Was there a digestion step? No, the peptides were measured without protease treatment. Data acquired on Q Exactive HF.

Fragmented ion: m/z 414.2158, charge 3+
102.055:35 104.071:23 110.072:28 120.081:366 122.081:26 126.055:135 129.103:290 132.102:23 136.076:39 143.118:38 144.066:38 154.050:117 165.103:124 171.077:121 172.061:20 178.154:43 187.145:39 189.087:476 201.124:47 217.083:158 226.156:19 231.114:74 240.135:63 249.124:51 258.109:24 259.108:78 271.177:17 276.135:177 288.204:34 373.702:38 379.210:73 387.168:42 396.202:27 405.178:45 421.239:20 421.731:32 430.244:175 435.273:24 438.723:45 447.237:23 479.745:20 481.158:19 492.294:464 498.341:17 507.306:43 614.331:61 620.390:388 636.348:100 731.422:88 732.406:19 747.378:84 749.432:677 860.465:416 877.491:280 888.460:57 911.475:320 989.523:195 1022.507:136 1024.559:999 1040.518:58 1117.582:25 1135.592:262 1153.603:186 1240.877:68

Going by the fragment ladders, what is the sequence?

Neutral precursor mass: 1239.626 Da, from m/z 414.2158 at charge 3+.

y fragments, read from the C-terminus, starting with one water and one proton (19.018):
y1 132.102: +113.084 = L/I
y2 288.204: +156.102 = R
y3 435.273: +147.069 = F
y4 492.294: +57.021 = G
y5 620.390: +128.096 = K
y6 749.432: +129.042 = E
y7 877.491: +128.059 = Q
y8 1024.559: +147.068 = F
y9 1153.603: +129.044 = E
MH+ exceeds the last y ion by 87.03, corresponding to S

Peptide: SEFQEKGFRI | calculated mass: 1239.625 Da. Telling L from I takes more than these masses.

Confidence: very high, 99%
Ion assignments: {"imm. E": 102.055, "imm. F": 120.081, "y1": 132.102, "a2": 189.087, "b2": 217.083, "int QE": 258.109, "y2-NH3": 271.177, "int FQ": 276.135, "y2": 288.204, "int EFQ-H2O": 387.168, "int EFQ": 405.178, "y7-H2O++": 430.244, "y3": 435.273, "y4": 492.294, "y5": 620.390, "y6-H2O": 731.422, "y6-NH3": 732.406, "y6": 749.432, "y7-NH3": 860.465, "y7": 877.491, "y8": 1024.559, "y9-H2O": 1135.592, "y9": 1153.603}